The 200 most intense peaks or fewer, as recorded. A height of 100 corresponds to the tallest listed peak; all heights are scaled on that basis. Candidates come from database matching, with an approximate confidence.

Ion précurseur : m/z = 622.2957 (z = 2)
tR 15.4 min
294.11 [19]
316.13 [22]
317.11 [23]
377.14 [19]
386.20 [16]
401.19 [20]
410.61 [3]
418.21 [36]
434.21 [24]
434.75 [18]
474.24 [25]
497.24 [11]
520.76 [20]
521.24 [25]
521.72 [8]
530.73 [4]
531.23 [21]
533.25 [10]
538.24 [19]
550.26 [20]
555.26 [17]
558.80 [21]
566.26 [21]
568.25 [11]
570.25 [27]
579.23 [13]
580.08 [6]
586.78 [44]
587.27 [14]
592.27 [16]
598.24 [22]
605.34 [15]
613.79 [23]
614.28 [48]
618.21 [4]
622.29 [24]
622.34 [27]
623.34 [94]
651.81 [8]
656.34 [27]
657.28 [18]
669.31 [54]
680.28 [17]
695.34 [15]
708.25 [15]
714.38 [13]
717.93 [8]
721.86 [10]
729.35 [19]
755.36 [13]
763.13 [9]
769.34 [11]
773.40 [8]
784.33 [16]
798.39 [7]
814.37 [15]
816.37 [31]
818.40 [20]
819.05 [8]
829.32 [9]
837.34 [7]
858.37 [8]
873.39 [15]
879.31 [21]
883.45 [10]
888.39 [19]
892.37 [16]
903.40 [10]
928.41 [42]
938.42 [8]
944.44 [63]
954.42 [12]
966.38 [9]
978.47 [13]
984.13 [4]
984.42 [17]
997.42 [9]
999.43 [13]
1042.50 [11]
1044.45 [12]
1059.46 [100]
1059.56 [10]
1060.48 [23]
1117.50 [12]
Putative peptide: ALDGAFNHENR, 99%
Chemical formula: C52H78N18O18 | Error: +2.2 ppm | Bond coverage: 6 of 10
Fragment assignments: 418.21: y3 | 521.72: y9-NH3^2 | 538.24: y4-NH3 | 586.78: y10^2 | 587.27: y10^2 13C | 613.79: precursor-NH3^2 | 622.29: precursor^2 | 669.31: y5 | 816.37: y6 | 944.44: y8 | 1059.46: y9 | 1060.48: y9 13C

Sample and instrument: Digestion: trypsin. Spectrometer: timsTOF Pro.